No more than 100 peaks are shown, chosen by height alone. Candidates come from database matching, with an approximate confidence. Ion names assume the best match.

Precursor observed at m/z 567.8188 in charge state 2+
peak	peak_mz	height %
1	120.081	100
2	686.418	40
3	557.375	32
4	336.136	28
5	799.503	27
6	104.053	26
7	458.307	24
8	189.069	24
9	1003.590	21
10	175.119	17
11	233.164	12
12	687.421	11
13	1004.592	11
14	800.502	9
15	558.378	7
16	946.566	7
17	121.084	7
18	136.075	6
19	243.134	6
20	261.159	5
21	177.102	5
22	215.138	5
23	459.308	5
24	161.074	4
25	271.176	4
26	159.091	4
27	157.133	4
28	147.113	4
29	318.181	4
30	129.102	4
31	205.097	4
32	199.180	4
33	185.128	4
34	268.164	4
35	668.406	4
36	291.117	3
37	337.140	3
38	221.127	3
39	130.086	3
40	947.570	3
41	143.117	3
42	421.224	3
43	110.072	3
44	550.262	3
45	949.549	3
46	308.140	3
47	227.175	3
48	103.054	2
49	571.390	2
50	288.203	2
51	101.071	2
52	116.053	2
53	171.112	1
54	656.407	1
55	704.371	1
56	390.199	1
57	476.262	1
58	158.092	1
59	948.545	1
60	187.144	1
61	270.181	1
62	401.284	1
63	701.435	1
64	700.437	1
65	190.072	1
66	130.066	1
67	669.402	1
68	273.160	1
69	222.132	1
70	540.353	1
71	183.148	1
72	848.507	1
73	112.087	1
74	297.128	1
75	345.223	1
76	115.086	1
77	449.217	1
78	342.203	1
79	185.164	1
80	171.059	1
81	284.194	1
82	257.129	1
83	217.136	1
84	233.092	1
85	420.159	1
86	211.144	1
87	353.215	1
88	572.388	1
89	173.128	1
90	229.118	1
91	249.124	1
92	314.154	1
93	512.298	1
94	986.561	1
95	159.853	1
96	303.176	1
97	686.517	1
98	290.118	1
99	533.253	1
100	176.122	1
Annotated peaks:
104.053: immonium M
112.087: immonium R-NH3
120.081: immonium F
121.084: immonium F isotope
143.117: int(GL-CO)
158.092: y1-NH3
161.074: a2
171.059: b2-H2O
171.112: int(GL)
175.119: y1
176.122: y1 isotope
177.102: int(GF-CO)
189.069: b2
190.072: b2 isotope
199.180: int(LL-CO)
205.097: int(GF)
215.138: int(LE-CO)
227.175: int(LL)
229.118: int(EV)
233.164: int(FL-CO)
243.134: int(LE)
261.159: int(FL)
270.181: int(VGL)
271.176: y2-NH3
284.194: int(GLL)
288.203: y2
308.140: a3
318.181: int(GFL)
336.136: b3
337.140: b3 isotope
342.203: int(LEV)
390.199: int(FLE)
401.284: y3
421.224: a4
449.217: b4
458.307: y4
459.308: y4 isotope
540.353: y5-NH3
557.375: y5
558.378: y5 isotope
668.406: y6-H2O
686.418: y6
687.421: y6 isotope
799.503: y7
800.502: y7 isotope
946.566: y8
947.570: y8 isotope
986.561: y9-NH3
1003.590: y9
1004.592: y9 isotope
Sequence: MGFLEVGLLR - 99%
Modifications: none
Elemental formula: C52H87N13O13S
Mass error: -3.2 ppm
Bond coverage: 9 of 9
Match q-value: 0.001
Observed mass: 1133.623 Da
Termini: one end was not made by the enzyme

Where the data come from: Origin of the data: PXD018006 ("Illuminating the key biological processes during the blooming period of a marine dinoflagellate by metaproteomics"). Organism: Prorocentrum donghaiense. The sample: material: cells (field phytoplankton); setting: coastal sea, dinoflagellate bloom area; extract: tryptic peptides, high-pH reversed-phase fraction. Digestion enzyme: trypsin. The spectra come from Q Exactive HF, and fragmentation was by HCD.